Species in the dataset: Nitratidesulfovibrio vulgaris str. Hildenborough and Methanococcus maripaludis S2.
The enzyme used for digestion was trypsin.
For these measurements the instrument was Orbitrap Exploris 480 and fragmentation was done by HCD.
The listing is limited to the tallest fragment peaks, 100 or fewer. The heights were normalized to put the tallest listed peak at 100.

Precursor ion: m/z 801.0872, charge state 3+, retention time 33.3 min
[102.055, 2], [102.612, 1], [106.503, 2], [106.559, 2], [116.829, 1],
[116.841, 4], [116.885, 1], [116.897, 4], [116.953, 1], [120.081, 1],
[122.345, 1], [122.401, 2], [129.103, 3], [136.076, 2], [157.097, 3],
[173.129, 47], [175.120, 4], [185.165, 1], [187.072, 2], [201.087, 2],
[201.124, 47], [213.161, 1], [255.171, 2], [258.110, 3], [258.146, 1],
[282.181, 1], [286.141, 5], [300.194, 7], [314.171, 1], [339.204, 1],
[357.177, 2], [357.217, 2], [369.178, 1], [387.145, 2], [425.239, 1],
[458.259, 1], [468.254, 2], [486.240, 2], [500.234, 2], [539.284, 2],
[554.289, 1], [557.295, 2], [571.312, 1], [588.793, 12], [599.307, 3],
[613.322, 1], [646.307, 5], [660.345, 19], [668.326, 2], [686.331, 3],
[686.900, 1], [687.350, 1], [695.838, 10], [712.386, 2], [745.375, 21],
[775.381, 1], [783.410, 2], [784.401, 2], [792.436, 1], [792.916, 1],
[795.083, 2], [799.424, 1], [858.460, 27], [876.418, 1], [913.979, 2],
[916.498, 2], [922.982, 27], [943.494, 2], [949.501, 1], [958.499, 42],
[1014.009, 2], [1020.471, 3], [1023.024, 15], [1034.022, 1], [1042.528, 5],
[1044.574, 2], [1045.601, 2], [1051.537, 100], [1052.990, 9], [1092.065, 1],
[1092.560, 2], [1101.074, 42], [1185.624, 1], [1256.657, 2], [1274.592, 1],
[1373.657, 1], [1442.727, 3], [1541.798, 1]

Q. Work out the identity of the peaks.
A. y1+ at 175.120; y7+ at 660.345; y8+ at 775.381; y9+ at 876.418; y11+ at 1020.471; y12++ at 588.793; y13++ at 646.307; y14++ at 695.838; y15++ at 745.375; y17++ at 858.460; y18++ at 922.982; y19++ at 958.499; y20++ at 1023.024; y21++ at 1051.537; y22++ at 1101.074; b2+ at 201.124; b3+ at 300.194; b4+ at 357.217; b6+ at 557.295; b7+ at 686.331; b8+ at 799.424; y13-NH3+ at 1274.592; y14-NH3+ at 1373.657; y16-H2O++ at 792.916; y18-H2O++ at 913.979; y19-H2O++ at 949.501; y20-H2O++ at 1014.009; y21-H2O++ at 1042.528; y22-H2O++ at 1092.065; y22-NH3++ at 1092.560; b3-H2O+ at 282.181; b4-H2O+ at 339.204; b5-H2O+ at 468.254; b6-H2O+ at 539.284; b7-H2O+ at 668.326; b21-H2O++ at 1034.022; a2+ at 173.129; prec-H2O+++ at 795.083; internal VG-CO at 129.103; internal VG at 157.097; internal LV-CO at 185.165; internal GE at 187.072; internal EA at 201.087; internal LV at 213.161; internal GEA at 258.110; internal VGE at 286.141; internal AEI at 314.171; internal VGEA at 357.177; Imm-E at 102.055

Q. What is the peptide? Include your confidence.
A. SLVGEAEIIVVDRGSTDGTANAAR (secure, 99%)

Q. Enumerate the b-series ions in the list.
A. b2, b3, b4, b6, b7 and b8.